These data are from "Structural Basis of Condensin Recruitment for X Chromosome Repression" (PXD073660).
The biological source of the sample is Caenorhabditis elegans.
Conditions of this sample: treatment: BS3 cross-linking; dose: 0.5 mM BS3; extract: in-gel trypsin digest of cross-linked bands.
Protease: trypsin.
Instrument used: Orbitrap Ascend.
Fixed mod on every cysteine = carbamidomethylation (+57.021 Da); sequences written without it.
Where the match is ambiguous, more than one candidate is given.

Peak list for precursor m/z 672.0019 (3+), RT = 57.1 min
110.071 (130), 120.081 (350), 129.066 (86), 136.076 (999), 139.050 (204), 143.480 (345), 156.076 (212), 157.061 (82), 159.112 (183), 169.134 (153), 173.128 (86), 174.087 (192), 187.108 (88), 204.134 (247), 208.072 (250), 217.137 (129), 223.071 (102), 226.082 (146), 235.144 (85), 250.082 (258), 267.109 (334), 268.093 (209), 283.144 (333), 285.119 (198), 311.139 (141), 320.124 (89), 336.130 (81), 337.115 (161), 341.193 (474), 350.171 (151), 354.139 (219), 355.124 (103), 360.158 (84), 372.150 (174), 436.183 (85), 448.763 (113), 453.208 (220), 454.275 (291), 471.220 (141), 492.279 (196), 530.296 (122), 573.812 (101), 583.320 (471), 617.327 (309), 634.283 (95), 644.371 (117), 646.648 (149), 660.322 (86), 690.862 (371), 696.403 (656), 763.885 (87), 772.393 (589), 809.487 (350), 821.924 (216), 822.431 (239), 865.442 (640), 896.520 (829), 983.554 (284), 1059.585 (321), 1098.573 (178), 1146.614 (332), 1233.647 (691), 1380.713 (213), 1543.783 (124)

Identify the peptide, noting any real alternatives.
(ac)-NQSVYFSSYSLLELHGK 85%

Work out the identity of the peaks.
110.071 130 imm. H
120.081 350 imm. F
129.066 86 a1+
136.076 999 imm. Y
139.050 204 none
143.480 345 none
156.076 212 none
157.061 82 b1+
159.112 183 none
169.134 153 none
173.128 86 none
174.087 192 none
187.108 88 y2-NH3+
204.134 247 y2+
208.072 250 none
217.137 129 none
223.071 102 none
226.082 146 none
235.144 85 none
250.082 258 none
267.109 334 b2-H2O+
268.093 209 b2-NH3+
283.144 333 int(YF-CO)
285.119 198 b2+
311.139 141 int(YF)
320.124 89 none
336.130 81 none
337.115 161 none
341.193 474 y3+
350.171 151 int(SVY)
354.139 219 b3-H2O+
355.124 103 b3-NH3+
360.158 84 none
372.150 174 b3+
436.183 85 none
448.763 113 y8++
453.208 220 b4-H2O+
454.275 291 y4+
471.220 141 b4+
492.279 196 none
530.296 122 y9++
573.812 101 y10++
583.320 471 y5+
617.327 309 y11++
634.283 95 b5+
644.371 117 none
646.648 149 none
660.322 86 none
690.862 371 y12++
696.403 656 y6+
763.885 87 y13-NH3++
772.393 589 y13++
809.487 350 y7+
821.924 216 y14++
822.431 239 y14++ isotope
865.442 640 y15++
896.520 829 y8+
983.554 284 none
1059.585 321 y9+
1098.573 178 none
1146.614 332 y10+
1233.647 691 y11+
1380.713 213 y12+
1543.783 124 y13+